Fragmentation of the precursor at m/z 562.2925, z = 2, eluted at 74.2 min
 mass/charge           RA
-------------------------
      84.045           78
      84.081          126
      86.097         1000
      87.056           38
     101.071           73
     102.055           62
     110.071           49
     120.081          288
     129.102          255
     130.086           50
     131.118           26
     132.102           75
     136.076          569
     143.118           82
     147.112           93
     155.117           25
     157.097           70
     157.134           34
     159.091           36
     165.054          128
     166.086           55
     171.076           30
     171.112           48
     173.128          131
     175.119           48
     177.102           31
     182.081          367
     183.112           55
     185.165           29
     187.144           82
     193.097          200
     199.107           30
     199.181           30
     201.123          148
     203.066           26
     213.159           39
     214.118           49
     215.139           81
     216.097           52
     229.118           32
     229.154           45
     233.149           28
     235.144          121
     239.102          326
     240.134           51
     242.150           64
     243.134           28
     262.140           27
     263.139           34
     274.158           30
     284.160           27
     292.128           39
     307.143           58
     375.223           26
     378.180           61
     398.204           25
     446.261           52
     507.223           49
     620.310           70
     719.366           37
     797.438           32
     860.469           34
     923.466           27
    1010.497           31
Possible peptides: {"LSGFVIEAC(+57.02)K": "99%"}
Modifications: carbamidomethylation on C9 | Monoisotopic mass: 1122.5743 Da | Backbone bonds with an ion: 7 of 9 | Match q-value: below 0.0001 | Observed mass: 1122.570 Da
Fragment matches: 84.045 -> imm. E-H2O, 84.081 -> imm. K-NH3, 86.097 -> imm. L/I, 102.055 -> imm. E, 120.081 -> imm. F, 129.102 -> y1-H2O, 130.086 -> y1-NH3, 147.112 -> y1, 173.128 -> a2, 183.112 -> b2-H2O, 201.123 -> b2, 240.134 -> b3-H2O, 292.128 -> internal-SGF, 307.143 -> y2, 378.180 -> y3, 507.223 -> y4, 620.310 -> y5, 923.466 -> y8, 1010.497 -> y9

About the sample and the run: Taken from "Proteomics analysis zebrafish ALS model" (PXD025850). Taxon: Danio rerio. Conditions of this sample: material: whole larvae; time: 6 days post fertilization. Digest: trypsin. Analysis was carried out on Q Exactive.